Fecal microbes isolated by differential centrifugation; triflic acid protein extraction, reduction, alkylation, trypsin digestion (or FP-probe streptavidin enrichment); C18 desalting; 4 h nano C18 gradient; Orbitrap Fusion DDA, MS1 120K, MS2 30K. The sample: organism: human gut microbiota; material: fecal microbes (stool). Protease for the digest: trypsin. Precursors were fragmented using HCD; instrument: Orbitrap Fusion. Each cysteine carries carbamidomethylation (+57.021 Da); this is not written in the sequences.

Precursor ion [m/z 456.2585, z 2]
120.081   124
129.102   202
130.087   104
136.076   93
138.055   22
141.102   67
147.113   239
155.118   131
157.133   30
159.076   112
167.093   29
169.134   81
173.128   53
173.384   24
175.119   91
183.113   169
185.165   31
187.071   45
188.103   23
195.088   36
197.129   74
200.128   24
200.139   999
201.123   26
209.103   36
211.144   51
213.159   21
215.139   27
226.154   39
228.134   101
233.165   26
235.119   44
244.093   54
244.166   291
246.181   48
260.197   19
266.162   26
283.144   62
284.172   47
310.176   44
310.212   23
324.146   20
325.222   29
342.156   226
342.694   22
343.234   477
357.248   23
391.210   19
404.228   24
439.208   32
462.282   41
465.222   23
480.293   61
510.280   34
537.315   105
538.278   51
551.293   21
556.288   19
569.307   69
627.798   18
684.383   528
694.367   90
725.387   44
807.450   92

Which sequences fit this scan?
NIFGHPVK - 99%

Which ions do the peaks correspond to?
a2 200.14; y6 684.38; y3 343.23; y1 147.11; int FGH 342.16; y1-H2O 129.10; immonium F 120.08; y5 537.32; y1-NH3 130.09; b2 228.13; int PV-CO 169.13; int PV 197.13; y4 480.29; y2 246.18; int HP 235.12; y4-H2O 462.28; int GH 195.09; int FGHP 439.21; y3-H2O 325.22; int GH-CO 167.09; y6++ 342.69; int GHPV 391.21

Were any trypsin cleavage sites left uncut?
It has none.

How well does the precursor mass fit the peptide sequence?
Computed m/z 456.2585, giving 0.0 ppm error.

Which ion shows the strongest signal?
The annotation at m/z 200.139 is a2, which stands for the first 2 residues (NI), charge 1+, minus CO.